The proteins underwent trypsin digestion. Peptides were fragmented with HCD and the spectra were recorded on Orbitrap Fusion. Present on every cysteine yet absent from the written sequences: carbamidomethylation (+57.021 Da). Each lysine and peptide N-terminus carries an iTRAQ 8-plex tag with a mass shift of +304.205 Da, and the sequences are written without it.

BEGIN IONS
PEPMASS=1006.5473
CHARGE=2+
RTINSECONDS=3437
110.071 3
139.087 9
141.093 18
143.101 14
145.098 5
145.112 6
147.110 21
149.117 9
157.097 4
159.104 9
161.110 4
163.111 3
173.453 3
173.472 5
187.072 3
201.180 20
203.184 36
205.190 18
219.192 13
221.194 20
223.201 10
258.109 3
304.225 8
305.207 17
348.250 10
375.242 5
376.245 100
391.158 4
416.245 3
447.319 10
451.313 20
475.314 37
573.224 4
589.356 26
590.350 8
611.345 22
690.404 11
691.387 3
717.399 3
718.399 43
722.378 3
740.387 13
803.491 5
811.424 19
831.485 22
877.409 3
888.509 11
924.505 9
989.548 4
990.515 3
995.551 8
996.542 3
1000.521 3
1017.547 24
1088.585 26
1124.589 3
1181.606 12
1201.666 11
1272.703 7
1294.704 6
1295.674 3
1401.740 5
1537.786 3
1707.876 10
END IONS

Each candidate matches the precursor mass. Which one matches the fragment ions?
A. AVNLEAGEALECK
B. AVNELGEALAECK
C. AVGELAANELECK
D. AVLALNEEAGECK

B - AVNELGEALAECK. b and y ion matches: 13 for A, 21 for B, 8 for C and 8 for D.

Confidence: 0.99
Assigned peaks: 187.072 int. GE | 258.109 int. GEA | 348.250 a1 | 376.245 b1 | 447.319 a2 | 451.313 y1 | 475.314 b2 | 589.356 b3 | 611.345 y2 | 690.404 a4 | 718.399 b4 | 722.378 y3-18 | 740.387 y3 | 803.491 a5 | 811.424 y4 | 831.485 b5 | 888.509 b6 | 924.505 y5 | 989.548 a7 | 995.551 y6 | 1000.521 b7-17 | 1017.547 b7 | 1088.585 b8 | 1124.589 y7 | 1181.606 y8 | 1201.666 b9 | 1272.703 b10 | 1294.704 y9 | 1401.740 b11 | 1537.786 y11